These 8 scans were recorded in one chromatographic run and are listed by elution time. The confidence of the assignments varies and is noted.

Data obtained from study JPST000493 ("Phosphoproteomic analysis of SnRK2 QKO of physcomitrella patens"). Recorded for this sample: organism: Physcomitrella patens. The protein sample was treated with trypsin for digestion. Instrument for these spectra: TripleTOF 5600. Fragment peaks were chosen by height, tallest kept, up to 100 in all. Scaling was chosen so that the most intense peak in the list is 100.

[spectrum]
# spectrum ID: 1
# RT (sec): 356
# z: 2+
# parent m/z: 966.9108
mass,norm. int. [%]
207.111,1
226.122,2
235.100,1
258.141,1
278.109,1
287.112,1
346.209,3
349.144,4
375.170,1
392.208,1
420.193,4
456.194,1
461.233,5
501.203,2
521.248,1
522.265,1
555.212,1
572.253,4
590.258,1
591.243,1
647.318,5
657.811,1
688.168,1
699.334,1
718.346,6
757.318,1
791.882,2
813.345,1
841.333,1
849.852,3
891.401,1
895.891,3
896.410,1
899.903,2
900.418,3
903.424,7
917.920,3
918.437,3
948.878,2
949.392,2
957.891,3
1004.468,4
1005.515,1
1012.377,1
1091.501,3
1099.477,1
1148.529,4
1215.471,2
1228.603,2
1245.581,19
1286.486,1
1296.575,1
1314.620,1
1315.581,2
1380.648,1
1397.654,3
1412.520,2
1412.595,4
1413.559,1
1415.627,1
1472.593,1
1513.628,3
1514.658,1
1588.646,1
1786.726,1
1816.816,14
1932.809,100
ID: AYNATS(+79.97)PGSTGQAWDAQK
Certainty: 0.98
Precursor error: +1.0 ppm
Matched peaks:
207.111,a2
258.141,y2-NH3
346.209,y3
349.144,b3
420.193,b4
461.233,y4
590.258,b6-H3PO4
647.318,y5
657.811,y13-H3PO4 2+
718.346,y6
757.318,y14 2+
841.333,y16-NH3 2+
849.852,y16 2+
903.424,y8
917.920,precursor-H3PO4 2+
957.891,precursor-H2O 2+
1004.468,y9
1012.377,b10-H2O
1091.501,y10
1148.529,y11
1215.471,b12
1245.581,y12
1286.486,b13
1314.620,y13-H3PO4
1412.595,y13
1415.627,y14-H3PO4
1472.593,b14
1513.628,y14
1786.726,b17
1932.809,precursor

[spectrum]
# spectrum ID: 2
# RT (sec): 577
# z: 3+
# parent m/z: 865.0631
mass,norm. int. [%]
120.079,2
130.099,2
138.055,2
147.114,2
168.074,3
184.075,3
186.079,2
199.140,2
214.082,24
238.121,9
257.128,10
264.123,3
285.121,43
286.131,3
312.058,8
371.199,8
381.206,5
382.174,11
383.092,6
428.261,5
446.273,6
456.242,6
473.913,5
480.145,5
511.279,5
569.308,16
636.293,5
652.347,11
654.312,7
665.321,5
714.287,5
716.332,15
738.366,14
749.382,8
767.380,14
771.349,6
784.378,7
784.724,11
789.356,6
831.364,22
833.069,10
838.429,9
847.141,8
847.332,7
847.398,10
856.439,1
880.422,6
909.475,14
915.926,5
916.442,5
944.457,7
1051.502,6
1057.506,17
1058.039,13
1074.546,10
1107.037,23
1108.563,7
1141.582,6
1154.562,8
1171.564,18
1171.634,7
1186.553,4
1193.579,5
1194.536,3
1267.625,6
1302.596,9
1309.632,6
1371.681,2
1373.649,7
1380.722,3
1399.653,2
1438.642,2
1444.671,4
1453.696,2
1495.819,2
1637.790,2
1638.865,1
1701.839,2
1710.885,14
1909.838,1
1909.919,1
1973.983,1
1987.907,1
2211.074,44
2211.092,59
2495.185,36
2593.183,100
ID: S(+79.97)GSAPPSVEGSLAAMGGLLDM(+15.99)PTSHK
Certainty: 0.70
Alternatives: SGS(+79.97)APPSVEGSLAAMGGLLDM(+15.99)PTSHK (confidence 0.30)
Matched peaks, taking the likeliest candidate:
147.114,y1
214.082,b3-H3PO4
285.121,b4-H3PO4
312.058,b3
371.199,y3
382.174,b5-H3PO4
383.092,b4
480.145,b5
569.308,y5
665.321,b8-H3PO4
716.332,y6
831.364,y7
915.926,y18 2+
944.457,y8
1051.502,b12-H3PO4
1057.506,y21 2+
1141.582,y23 2+
1154.562,y11-NH3
1171.564,y11
1193.579,b14-H3PO4
1302.596,y12
1373.649,y13
1438.642,b17-H3PO4
1444.671,y14
1701.839,y17
2211.074,y22

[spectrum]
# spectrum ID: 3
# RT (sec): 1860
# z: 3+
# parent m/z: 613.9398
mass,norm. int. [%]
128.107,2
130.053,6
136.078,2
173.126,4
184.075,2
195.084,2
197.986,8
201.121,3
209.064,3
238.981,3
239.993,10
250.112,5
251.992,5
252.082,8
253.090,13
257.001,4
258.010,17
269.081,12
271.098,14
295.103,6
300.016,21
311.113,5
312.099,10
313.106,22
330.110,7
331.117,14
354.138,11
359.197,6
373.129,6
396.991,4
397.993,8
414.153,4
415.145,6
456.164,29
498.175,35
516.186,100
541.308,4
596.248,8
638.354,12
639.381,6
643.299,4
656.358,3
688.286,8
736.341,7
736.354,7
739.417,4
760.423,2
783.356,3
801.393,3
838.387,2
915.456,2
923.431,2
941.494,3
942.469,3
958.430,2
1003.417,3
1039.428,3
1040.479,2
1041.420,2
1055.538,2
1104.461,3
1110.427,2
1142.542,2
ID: SLEDENISDTPLS(+79.97)PSR
Certainty: 0.90
Precursor error: +2.2 ppm
Matched peaks:
173.126,a2
201.121,b2
359.197,y3
541.308,y5-H3PO4
638.354,y6-H3PO4
688.286,b6
736.341,y6
739.417,y7-H3PO4
783.356,b7-H2O
1003.417,b9
1039.428,y9
1104.461,b10

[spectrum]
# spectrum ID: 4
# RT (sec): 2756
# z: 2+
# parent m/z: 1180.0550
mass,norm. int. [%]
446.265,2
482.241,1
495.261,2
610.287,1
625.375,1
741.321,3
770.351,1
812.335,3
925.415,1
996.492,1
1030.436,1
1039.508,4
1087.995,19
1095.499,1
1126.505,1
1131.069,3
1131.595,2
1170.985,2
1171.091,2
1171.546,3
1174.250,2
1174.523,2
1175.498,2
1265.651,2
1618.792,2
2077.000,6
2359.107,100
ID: LAPPVFGSS(+79.97)ANLEALAMDFNSK
Certainty: 0.45
Alternatives: LAPPVFGS(+79.97)SANLEALAMDFNSK (confidence 0.45)
Matched peaks, taking the likeliest candidate:
495.261,y4
610.287,y5
625.375,b6
741.321,y6
996.492,y9
1087.995,y20 2+
1131.069,precursor-H3PO4 2+
1171.546,precursor-NH3 2+
1265.651,b13-H3PO4
1618.792,b16
2077.000,y20-H3PO4
2359.107,precursor

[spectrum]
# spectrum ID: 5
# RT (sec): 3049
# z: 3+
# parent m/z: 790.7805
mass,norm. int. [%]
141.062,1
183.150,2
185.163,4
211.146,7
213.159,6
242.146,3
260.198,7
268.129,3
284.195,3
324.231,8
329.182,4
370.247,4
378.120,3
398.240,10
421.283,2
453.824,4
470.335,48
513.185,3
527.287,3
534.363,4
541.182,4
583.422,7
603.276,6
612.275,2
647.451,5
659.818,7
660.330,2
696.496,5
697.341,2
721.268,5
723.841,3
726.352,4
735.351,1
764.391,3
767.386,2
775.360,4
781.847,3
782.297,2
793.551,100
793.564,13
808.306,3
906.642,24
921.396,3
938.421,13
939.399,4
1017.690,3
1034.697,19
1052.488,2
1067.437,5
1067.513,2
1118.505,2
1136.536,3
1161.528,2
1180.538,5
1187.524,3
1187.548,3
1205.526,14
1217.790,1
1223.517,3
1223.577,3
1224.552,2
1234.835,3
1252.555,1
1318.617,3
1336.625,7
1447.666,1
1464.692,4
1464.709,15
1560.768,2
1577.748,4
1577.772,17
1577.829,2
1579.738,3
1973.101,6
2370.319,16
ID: VLLAAVLLLSAAALAPAAAAADAS(+79.97)R
Certainty: 0.50
Matched peaks:
185.163,a2
213.159,b2
723.841,y16-H2O 2+
793.551,b8
906.642,b9
1447.666,y16-NH3
1464.692,y16
1560.768,y17-NH3
1577.772,y17
2370.319,precursor

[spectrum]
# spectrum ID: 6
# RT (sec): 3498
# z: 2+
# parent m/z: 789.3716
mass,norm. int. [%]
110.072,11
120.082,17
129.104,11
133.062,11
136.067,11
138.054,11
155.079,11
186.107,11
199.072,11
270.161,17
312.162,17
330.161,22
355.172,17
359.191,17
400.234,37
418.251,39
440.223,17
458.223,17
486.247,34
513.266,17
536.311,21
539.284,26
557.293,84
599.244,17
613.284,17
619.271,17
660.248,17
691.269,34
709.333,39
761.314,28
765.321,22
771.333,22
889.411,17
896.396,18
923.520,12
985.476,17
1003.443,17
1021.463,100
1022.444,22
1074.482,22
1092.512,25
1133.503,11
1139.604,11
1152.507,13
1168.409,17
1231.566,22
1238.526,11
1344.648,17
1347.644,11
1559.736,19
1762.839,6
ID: VSADIAPGT(+79.97)PEILTN
Certainty: 0.85
Precursor error: -6.3 ppm
Matched peaks:
133.062,y1
330.161,y3-NH3
486.247,b5
539.284,b6-H2O
557.293,b6
1003.443,y9-H2O
1021.463,y9
1074.482,y10-H2O
1092.512,y10
1231.566,b12
1344.648,b13

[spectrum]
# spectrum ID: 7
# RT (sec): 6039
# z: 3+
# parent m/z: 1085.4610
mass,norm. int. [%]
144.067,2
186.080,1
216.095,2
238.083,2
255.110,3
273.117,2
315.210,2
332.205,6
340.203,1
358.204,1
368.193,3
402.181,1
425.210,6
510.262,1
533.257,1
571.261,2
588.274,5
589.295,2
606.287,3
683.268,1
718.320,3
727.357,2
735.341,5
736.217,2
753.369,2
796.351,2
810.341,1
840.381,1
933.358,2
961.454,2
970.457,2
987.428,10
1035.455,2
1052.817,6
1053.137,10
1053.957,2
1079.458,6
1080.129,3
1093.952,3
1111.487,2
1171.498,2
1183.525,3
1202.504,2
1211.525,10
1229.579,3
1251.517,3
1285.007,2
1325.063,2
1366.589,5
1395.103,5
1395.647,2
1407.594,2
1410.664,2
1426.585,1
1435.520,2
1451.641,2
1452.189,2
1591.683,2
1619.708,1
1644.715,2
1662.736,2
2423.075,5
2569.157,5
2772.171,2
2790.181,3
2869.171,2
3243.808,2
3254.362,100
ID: S(+79.97)QGLGYFGGSNPFEAATM(+15.99)GSTHEQDEEALK
Certainty: 0.75
Alternatives: SQGLGYFGGS(+79.97)NPFEAATM(+15.99)GSTHEQDEEALK (confidence 0.15)
Matched peaks, taking the likeliest candidate:
255.110,b3-H3PO4
368.193,b4-H3PO4
425.210,b5-H3PO4
588.274,b6-H3PO4
735.341,b7-H3PO4
796.351,y14 2+
961.454,y8
1052.817,precursor-H3PO4 3+
1053.957,y19 2+
1079.458,precursor-H2O 3+
1202.504,y23-H2O 2+
1211.525,y23 2+
1366.589,y25 2+
1395.103,y26 2+
1451.641,y27 2+
1591.683,y14
1644.715,y15-H2O
1662.736,y15
2569.157,y24
2772.171,y26-NH3
3254.362,precursor

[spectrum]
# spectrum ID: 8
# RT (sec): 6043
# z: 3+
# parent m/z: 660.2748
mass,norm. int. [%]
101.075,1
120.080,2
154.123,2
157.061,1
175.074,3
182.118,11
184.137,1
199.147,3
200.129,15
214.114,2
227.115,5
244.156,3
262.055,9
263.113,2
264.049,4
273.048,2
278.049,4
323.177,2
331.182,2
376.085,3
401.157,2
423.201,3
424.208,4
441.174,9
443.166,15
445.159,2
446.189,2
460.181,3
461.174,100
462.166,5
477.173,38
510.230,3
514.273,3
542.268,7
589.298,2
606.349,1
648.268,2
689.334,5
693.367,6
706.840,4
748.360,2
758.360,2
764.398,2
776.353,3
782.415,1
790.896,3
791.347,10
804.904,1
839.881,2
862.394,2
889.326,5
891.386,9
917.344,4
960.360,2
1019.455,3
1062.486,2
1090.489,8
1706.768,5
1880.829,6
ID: SRPSGGFSDQAPRS(+79.97)PVS(+79.97)S
Certainty: 0.75
Alternatives: SRPSGGFSDQAPRS(+79.97)PVSS(+79.97) (confidence 0.15)
Matched peaks, taking the likeliest candidate:
120.080,immonium F
175.074,y2-H3PO4
227.115,b2-NH3
273.048,y2
323.177,b3-H2O
445.159,y7 2+
510.230,b10 2+
514.273,a6
542.268,b6
689.334,b7
706.840,b14-H3PO4 2+
758.360,b8-H2O
791.347,y7-H3PO4
804.904,b16-H3PO4 2+
862.394,y8-H3PO4
889.326,y7
891.386,b9
960.360,y8
1019.455,b10
1090.489,b11
1706.768,b16